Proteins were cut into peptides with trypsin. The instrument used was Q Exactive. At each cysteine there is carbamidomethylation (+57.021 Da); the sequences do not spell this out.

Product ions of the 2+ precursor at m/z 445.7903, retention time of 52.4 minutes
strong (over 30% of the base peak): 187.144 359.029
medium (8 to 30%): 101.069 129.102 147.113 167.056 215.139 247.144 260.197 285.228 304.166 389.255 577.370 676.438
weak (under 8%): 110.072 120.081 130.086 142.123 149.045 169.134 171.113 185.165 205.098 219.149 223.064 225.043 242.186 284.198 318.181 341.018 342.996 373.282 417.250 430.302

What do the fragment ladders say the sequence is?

Given a precursor m/z of 445.7903 and a charge of 2+, the neutral mass equals 889.566 Da.

The y-ion series, read from the C-terminus, with a start of 19.018 (water plus a proton):
y1 147.113: +128.095 = K
y2 260.197: +113.084 = L/I
y3 373.282: +113.085 = L/I
y4 430.302: +57.020 = G
y5 577.370: +147.068 = F
y6 676.438: +99.068 = V
MH+ minus the last y ion: 214.14 = a gap (could be L/I + T, in either order)

So far the sequence reads {214.14}VFGLLK, with masses in place of the unread parts. L stands for leucine or isoleucine, which have the same mass.

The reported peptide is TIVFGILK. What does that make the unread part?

TI weighs 214.132, for the gap of 214.14.
Peptide mass: 889.564 Da (calculated).

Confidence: 99%
Annotated peaks: 147.113 (y1) | 260.197 (y2) | 373.282 (y3) | 430.302 (y4) | 577.370 (y5) | 676.438 (y6) | 215.139 (b2) | 129.102 (y1-H2O) | 130.086 (y1-NH3) | 242.186 (y2-H2O) | 187.144 (a2) | 171.113 (GI internal) | 205.098 (FG internal) | 219.149 (VF-CO internal) | 247.144 (VF internal) | 284.198 (GIL internal) | 304.166 (VFG internal) | 318.181 (FGI internal) | 417.250 (IVFG internal) | 120.081 (Imm-F)